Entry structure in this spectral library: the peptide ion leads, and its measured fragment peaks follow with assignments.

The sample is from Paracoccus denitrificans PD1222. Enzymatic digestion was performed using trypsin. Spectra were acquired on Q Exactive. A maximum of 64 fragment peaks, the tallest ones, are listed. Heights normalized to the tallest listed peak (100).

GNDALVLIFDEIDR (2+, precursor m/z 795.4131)
110.072 4
120.081 9 imm F
129.102 3
130.066 5
136.076 3
157.134 3 int AL-CO
158.092 5 y1-NH3
159.092 28
171.113 3
172.072 14 b2
175.119 47 y1
185.129 10 int AL
185.165 11 int LV-CO
187.072 3 int DA
201.087 3
213.160 12 int LV
215.140 3
227.353 3
228.135 5
230.077 3 int ND
262.151 23
270.074 3 b3-NH3
284.196 5 int ALV
285.155 3
287.099 40 b3
290.146 10 y2
300.155 12 int DAL
301.113 4 int NDA
313.115 9
330.140 7 a4
340.125 4 b4-H2O
341.109 35 b4-NH3
355.161 8
358.137 21 b4
399.221 3 int DALV
408.189 3
412.183 5
426.196 20
436.180 3
440.176 3
443.224 12 a5
454.191 17 b5-NH3
471.220 18 b5
525.266 11
532.273 23 y4
539.285 4
542.288 3
553.264 13 b6-NH3
570.294 7 b6
584.300 3
631.312 3
647.297 15 y5
666.354 4
760.361 5
779.372 8
780.946 3
829.467 3
878.439 5
907.453 54 y7
1003.481 3
1020.538 100 y8
1119.604 77 y9
1232.696 23 y10
1303.727 3 y11
Estimated confidence: secure, 98%

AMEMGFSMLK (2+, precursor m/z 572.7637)
82.066 3
84.045 7 imm E-H2O
84.082 7 imm K-NH3
86.097 35 imm L/I
88.040 3
101.072 5
102.056 7 imm E
104.053 21 imm M
110.072 7
120.081 22 imm F
127.087 100
129.102 10 y1-H2O
130.086 6 y1-NH3
136.076 7
147.113 14 y1
155.081 3
167.082 6
169.134 4
175.090 91 a2
175.120 3
177.087 2
177.102 4 int GF-CO
183.150 3
185.093 3
185.165 9
186.059 3
188.074 2
199.181 3
203.085 48 b2
204.134 2
205.098 2 int GF
213.160 2
215.085 2
219.080 3 int SM
233.096 10 int ME-CO
242.186 2 y2-H2O
243.080 3 int ME-H2O
260.197 13 y2
261.090 11 int ME
274.119 2 int GFS-H2O
292.128 5 int GFS
320.123 4
326.171 2
332.128 17 b3
347.173 2
351.204 3
391.238 7 y3
405.159 3
419.176 3
423.170 3 int MGFS
447.171 2
478.270 15 y4
501.281 2
516.192 3
534.200 4
554.211 2
625.339 5 y5
682.360 27 y6
685.402 2
689.362 3
813.402 21 y7
879.477 2
924.437 8 y8-H2O
942.443 26 y8
Estimated confidence: secure, 99%

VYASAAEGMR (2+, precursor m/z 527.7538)
84.082 44
86.097 64
101.071 8
102.056 12 imm E
110.072 24
112.088 11 imm R-NH3
120.081 9
129.103 47
136.076 100 imm Y
147.113 8
173.128 12
175.120 43 y1
230.078 25
235.144 75 a2
244.093 8
246.156 27
263.139 35 b2
276.167 11
353.112 8
360.197 10
378.145 9
396.152 27
563.266 10 y5
721.330 29 y7
792.365 61 y8
955.432 10 y9
Estimated confidence: secure, 99%